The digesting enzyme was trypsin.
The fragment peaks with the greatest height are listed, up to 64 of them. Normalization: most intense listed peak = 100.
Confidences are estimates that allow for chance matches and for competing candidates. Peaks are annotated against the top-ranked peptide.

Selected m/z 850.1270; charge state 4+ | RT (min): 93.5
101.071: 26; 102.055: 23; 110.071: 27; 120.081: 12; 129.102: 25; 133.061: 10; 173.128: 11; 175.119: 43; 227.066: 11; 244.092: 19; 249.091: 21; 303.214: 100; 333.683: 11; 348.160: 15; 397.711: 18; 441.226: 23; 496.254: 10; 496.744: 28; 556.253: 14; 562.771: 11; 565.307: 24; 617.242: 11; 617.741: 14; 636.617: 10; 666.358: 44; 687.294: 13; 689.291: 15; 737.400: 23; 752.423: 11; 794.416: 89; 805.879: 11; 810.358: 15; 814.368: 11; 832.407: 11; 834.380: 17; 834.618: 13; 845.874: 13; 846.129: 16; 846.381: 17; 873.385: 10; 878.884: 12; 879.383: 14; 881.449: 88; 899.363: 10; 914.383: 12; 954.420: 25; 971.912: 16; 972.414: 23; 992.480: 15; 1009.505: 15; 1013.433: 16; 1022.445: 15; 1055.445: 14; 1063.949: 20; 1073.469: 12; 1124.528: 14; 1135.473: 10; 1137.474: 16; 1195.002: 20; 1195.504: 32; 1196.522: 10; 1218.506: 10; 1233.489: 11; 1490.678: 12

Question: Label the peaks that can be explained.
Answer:
| m/z | ion |
|---|---|
| 175.12 | y1 |
| 303.21 | y2 |
| 565.31 | y4 |
| 666.36 | y5 |
| 333.68 | y5(2+) |
| 737.40 | y6 |
| 794.42 | y7 |
| 397.71 | y7(2+) |
| 881.45 | y8 |
| 441.23 | y8(2+) |
| 1009.51 | y9 |
| 1124.53 | y10 |
| 562.77 | y10(2+) |
| 954.42 | y17(2+) |
| 636.62 | y17(3+) |
| 249.09 | b2 |
| 348.16 | b3 |
| 556.25 | b5 |
| 687.29 | b6 |
| 873.39 | b7 |
| 1135.47 | b9 |
| 689.29 | b11(2+) |
| 1490.68 | b12 |
| 814.37 | b13(2+) |
| 878.88 | b14(2+) |
| 971.91 | b16(2+) |
| 1022.45 | b17(2+) |
| 1137.47 | b19(2+) |
| 1195.00 | b20(2+) |
| 992.48 | y9-NH3 |
| 496.25 | y9-H2O(2+) |
| 496.74 | y9-NH3(2+) |
| 1013.43 | b17-H2O(2+) |
| 1063.95 | b18-H2O(2+) |
| 845.87 | parent-NH3(4+) |
| 244.09 | int DQ |
| 101.07 | Imm-Q |
| 102.06 | Imm-E |
| 110.07 | Imm-H |
| 120.08 | Imm-F |
| 846.13 | parent-NH3(4+) 13C |
| 846.38 | parent-NH3(4+) 13C2 |
| 879.38 | b14(2+) 13C |
| 972.41 | b16(2+) 13C |
| 1195.50 | b20(2+) 13C |

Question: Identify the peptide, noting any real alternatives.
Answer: M[Oxidation]TVAHMWFDNQIHEADTTEDQSGATFDKR
ID confidence: confident, 99%
Alternative assignments: none in contention